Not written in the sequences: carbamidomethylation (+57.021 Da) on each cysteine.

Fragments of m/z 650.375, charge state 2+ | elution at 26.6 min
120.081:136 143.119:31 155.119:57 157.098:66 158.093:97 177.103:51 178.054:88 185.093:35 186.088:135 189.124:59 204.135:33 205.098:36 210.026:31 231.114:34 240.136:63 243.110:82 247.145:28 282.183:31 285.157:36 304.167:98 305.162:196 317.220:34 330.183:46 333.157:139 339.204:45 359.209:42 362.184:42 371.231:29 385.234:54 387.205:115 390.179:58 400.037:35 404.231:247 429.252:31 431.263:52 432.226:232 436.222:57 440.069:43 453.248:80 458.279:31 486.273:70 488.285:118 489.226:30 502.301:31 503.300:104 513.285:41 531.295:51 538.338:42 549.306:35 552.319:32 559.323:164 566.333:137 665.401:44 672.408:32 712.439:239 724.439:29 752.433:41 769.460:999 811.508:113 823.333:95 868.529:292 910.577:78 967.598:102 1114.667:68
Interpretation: unassigned
Observed mass: 1298.735 Da

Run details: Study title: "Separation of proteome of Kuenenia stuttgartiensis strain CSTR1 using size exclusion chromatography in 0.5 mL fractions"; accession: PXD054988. The material is from Candidatus Kuenenia stuttgartensis. The sample: run type: fraction series; strain: CSTR1; material: cell extract; extract: size exclusion fraction F4 (0.5 mL); fraction: F4. Protein digestion was performed with trypsin. The fragmentation method was HCD, and the measurements were made on Orbitrap Fusion.